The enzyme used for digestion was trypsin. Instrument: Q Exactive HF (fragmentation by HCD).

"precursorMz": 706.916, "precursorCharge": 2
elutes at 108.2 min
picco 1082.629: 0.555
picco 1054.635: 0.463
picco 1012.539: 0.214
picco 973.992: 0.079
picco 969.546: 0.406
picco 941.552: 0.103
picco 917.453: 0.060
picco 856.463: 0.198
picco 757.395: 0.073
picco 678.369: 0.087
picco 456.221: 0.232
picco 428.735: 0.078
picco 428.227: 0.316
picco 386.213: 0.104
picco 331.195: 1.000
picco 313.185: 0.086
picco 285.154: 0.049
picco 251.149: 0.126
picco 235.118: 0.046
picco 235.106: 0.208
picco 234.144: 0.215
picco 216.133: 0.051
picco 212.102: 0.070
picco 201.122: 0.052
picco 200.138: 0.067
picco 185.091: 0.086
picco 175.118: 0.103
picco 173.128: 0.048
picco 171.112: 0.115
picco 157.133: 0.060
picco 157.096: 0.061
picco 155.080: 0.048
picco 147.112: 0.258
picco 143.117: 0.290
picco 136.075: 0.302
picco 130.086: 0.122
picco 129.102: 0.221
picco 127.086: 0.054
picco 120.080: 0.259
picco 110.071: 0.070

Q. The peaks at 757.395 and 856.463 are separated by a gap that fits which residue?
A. A residue mass of 99.068, that of valine (V), matches the observed gap of 99.068.

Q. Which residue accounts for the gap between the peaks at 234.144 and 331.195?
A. Gap: 97.051 | Match: proline (P) | Residue mass: 97.053

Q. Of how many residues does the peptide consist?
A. Peptide length = 13 residues.

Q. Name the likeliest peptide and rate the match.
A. RPLEGFGVLIPSK
Confidence in the match: very high

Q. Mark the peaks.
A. 120.080 (immonium F) | 129.102 (y1-H2O) | 130.086 (y1-NH3) | 147.112 (y1) | 157.096 (internal-GV) | 185.091 (internal-PS) | 216.133 (y2-H2O) | 234.144 (y2) | 313.185 (y3-H2O) | 331.195 (y3) | 428.735 (b8^2) | 757.395 (b7) | 856.463 (b8) | 941.552 (a9) | 969.546 (b9) | 1054.635 (a10) | 1082.629 (b10)

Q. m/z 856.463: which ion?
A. That peak, m/z 856.463, is b8: the first 8 residues (RPLEGFGV), charge 1+.

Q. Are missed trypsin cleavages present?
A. None present.

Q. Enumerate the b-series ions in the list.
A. b7, b8, b9 and b10.